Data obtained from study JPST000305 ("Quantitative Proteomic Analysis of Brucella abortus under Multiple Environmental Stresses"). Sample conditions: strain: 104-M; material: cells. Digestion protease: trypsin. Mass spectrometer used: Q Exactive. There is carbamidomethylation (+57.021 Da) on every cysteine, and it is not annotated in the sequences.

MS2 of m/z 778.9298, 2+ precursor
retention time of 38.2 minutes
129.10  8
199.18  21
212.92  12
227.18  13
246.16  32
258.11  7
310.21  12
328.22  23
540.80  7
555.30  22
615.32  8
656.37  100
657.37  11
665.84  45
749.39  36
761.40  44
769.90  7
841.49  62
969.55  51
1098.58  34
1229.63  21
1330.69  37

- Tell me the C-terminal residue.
  Arginine, i.e. R.

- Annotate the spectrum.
  a2+ (199.18), b2+ (227.18), y2+ (246.16), internal-EQ (258.11), b3-H2O+ (310.21), b3+ (328.22), y11++ (615.32), y6+ (656.37), y12++ (665.84), y8+ (841.49), y9+ (969.55), y10+ (1098.58), y11+ (1229.63), y12+ (1330.69)

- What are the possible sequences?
  LLTMEQGKPLAEAR (high, 99%)

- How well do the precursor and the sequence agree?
  By calculation the m/z is 778.9269, which means an error of +3.7 ppm.

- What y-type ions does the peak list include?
  y2, y6, y8, y9, y10, y11 and y12.

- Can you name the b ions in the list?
  b2 and b3.